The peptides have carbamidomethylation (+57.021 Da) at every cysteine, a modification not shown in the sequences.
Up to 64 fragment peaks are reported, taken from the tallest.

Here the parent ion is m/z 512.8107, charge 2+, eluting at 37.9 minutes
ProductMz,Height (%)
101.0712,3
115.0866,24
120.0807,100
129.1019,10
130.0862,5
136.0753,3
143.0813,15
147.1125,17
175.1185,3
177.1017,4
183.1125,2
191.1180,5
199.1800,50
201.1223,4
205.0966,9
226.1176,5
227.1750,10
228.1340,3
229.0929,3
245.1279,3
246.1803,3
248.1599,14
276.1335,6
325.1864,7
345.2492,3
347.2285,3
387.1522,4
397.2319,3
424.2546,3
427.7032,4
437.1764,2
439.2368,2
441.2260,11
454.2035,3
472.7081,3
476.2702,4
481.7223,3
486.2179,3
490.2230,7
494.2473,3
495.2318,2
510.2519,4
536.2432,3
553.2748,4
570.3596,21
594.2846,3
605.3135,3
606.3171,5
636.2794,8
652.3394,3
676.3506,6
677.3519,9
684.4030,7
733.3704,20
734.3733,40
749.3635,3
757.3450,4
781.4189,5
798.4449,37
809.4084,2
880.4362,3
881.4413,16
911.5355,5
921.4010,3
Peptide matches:
  LINNPQVVK - 99%
Chemical formula: C46H81N13O13; Calculated monoisotopic mass: 1023.6077 Da; Precursor error: -0.8 ppm; Protein: HORMA domain-containing protein (AXG93_131s1260, A0A176W2H6); Protein's organism: Marchantia polymorpha; Observed mass: 1023.607 Da; Order taken from the database: P5-Q6
Peak assignments: a(2) at 199.1800, y(7) at 798.4449, y(5) at 570.3596, y(1) at 147.1125, b(2) at 227.1750, y(1)-H2O at 129.1019, int PQV at 325.1864, y(6) at 684.4030, y(8) at 911.5355, y(1)-NH3 at 130.0862, y(7)-NH3 at 781.4189, int NNPQ at 454.2035, imm(Q) at 101.0712, y(2) at 246.1803, int PQVV at 424.2546, y(3) at 345.2492
Another precursor seems to contribute: AAFGAEEVTK, 2+, precursor 511.76. Ions: b(2) at 143.0813, y(2) at 248.1599, y(3) at 347.2285, y(4) at 476.2702, y(5) at 605.3135, y(6) at 676.3506, y(7) at 733.3704, y(8) at 880.4362

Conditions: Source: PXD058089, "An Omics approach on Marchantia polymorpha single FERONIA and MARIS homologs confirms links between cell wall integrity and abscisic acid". The origin of the sample is Marchantia polymorpha. Sample conditions: run type: fraction series; material: thallus with rhizoids; pooled conditions: Tak-1, Tak-2, Mpfer-1, Mpmri-1; extract: strong cation exchange fractionation; fraction: SCX fraction 5. Digestion enzyme: trypsin. The instrument was Q Exactive Plus, and the fragmentation method was HCD.